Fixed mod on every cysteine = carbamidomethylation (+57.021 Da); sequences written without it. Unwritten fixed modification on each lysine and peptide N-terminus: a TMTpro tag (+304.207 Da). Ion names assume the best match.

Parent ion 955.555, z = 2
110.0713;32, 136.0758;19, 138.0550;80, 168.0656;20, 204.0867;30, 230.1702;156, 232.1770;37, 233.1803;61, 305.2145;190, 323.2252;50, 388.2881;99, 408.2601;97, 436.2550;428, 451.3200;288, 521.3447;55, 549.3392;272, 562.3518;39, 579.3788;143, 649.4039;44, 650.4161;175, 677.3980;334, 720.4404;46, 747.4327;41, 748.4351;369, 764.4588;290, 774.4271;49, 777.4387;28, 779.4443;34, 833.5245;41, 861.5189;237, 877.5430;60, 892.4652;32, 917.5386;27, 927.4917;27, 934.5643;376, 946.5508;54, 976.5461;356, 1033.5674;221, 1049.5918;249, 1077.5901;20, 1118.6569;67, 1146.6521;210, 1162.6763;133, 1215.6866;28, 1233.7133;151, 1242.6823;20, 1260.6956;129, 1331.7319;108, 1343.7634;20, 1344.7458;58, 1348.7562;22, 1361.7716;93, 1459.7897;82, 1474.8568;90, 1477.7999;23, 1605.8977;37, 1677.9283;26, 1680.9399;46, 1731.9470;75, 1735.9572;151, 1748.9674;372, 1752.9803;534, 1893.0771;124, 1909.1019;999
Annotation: y1 at 451.3200, y2 at 579.3788, y3 at 650.4161, y4 at 764.4588, y5 at 877.5430, y6 at 934.5643, y7 at 1049.5918, y8 at 1162.6763, y9 at 1233.7133, y10 at 1361.7716, y11 at 1474.8568, b1 at 436.2550, b2 at 549.3392, b3 at 677.3980, b4 at 748.4351, b5 at 861.5189, b6 at 976.5461, b7 at 1033.5674, b8 at 1146.6521, b9 at 1260.6956, b10 at 1331.7319, b11 at 1459.7897, y2-NH3 at 562.3518, y4-NH3 at 747.4327, y6-NH3 at 917.5386, y10-H2O at 1343.7634, y10-NH3 at 1344.7458, b9-H2O at 1242.6823, a1 at 408.2601, a2 at 521.3447, a3 at 649.4039, a4 at 720.4404, a5 at 833.5245, a8 at 1118.6569, prec-H2O^2 at 946.5508, whole tag at 305.2145
Top hit: MIQAIDGINAQK 99%
PTMs: only the fixed ones | Elemental formula: C71[13C]14H146N18[15N]4O24S | Share of listed intensity explained: 64% | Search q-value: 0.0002 | Organism: Rattus norvegicus | Neutral mass: 1909.095 Da | Order taken from the database: none

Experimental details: Taxonomy: Rattus norvegicus. Conditions of this sample: material: hippocampus; time: young adult (8 weeks old at start); tmt mix: ethanol gavage and water gavage rats; fraction: 10. The protease here was trypsin. Which instrument? Q Exactive HF.